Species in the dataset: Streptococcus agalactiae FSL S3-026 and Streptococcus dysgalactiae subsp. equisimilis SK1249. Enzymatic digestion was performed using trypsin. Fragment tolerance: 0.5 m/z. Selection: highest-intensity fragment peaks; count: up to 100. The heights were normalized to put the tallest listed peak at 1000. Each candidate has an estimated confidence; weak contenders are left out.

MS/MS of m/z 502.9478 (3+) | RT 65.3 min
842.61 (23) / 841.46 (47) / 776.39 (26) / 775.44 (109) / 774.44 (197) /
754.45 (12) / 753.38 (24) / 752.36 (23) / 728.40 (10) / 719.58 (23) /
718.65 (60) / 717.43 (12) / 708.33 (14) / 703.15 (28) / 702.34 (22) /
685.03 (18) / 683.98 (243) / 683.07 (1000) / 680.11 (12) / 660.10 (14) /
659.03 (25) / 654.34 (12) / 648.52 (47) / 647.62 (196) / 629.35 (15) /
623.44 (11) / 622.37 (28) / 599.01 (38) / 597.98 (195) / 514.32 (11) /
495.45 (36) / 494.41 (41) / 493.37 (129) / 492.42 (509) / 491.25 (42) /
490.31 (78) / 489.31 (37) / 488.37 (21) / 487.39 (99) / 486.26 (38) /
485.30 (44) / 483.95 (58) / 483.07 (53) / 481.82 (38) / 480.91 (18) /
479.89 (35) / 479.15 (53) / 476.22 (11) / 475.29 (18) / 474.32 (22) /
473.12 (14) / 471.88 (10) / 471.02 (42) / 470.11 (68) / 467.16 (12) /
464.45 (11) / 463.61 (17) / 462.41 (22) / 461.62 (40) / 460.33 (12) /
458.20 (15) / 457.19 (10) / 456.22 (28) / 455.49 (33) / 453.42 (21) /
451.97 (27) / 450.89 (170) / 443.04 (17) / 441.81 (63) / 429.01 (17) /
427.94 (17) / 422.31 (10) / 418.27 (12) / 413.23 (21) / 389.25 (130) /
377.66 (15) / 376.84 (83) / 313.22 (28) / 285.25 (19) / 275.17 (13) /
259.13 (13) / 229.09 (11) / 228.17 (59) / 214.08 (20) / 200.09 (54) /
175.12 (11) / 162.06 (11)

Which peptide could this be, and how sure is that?
AAAVDVIDILAGNHK
Probability: 0.99
Runners-up: none found

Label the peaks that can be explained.
313.22 b4, 376.84 y7++, 597.98 y11++, 647.62 y12++, 683.07 y13++, 752.36 y7